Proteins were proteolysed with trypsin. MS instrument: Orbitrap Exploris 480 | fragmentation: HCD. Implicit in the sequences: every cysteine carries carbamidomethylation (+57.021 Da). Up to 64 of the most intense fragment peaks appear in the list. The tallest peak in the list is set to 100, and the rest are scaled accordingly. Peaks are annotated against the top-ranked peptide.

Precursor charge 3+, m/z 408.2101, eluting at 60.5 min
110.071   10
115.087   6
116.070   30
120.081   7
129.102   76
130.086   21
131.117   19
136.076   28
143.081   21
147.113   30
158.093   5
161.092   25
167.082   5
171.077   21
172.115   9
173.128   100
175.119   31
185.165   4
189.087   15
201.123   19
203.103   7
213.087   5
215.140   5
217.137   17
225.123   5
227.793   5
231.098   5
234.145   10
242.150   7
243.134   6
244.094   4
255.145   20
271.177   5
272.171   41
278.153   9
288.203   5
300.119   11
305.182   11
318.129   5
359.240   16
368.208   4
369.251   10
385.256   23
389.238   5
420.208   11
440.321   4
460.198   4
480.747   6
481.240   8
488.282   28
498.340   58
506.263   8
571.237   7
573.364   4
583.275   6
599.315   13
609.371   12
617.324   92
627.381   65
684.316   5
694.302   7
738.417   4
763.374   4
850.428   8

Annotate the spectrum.
129.102 -> y1-H2O; 147.113 -> y1; 130.086 -> y1-NH3; 217.137 -> a2; 278.153 -> y2; 481.240 -> y8-NH3²⁺; 506.263 -> y4; 850.428 -> y7; 480.747 -> y8-H2O²⁺; 368.208 -> y6²⁺

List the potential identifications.
#1 MLQDTKDIMK, very strong, 99%
Likely interfering peptide: STELIPR (2+, m/z 408.23): 175.119 -> y1; 189.087 -> b2; 272.171 -> y2; 318.129 -> b3; 385.256 -> y3; 498.340 -> y4; 627.381 -> y5